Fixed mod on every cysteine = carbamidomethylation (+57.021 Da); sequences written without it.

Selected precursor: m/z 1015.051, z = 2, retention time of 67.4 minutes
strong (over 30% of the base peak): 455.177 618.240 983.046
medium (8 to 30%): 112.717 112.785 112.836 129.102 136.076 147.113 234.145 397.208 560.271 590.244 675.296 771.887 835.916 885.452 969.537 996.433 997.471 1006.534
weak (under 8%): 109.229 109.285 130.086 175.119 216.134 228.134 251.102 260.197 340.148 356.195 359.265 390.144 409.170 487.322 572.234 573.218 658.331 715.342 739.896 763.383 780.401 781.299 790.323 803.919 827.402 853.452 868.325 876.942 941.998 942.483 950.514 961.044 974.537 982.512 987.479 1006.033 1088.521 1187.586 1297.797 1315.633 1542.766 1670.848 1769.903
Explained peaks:
mz,ion
147.113,y1 +K
260.197,y2 +L
359.265,y3 +V
487.322,y4 +Q
1297.797,y11
390.144,b4
987.479,b10
1088.521,b11 +T
1187.586,b12 +V
1315.633,b13 +Q
658.331,b13++
715.342,b14++ +N
1542.766,b15 +L
771.887,b15++
1670.848,b16 +Q
835.916,b16++
1769.903,b17 +V
885.452,b17++
941.998,b18++ +L
129.102,y1-H2O
130.086,y1-NH3
763.383,b15-NH3++
827.402,b16-NH3++
876.942,b17-NH3++
983.046,precursor-CH4SO++
1006.033,precursor-H2O++
1006.534,precursor-NH3++
228.134,int. LGG
356.195,int. QNL
Potential peptides:
1) M[Oxidation]GGQLGGDRVTVQNLQVLK (almost certain, 99%)
Elemental formula: C85H149N27O28S | Matched intensity: 42% | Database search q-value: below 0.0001 | Measured neutral mass: 2028.087 Da

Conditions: Digestion was done with trypsin. MS2 spectra: HCD, acquired on Orbitrap Exploris 480.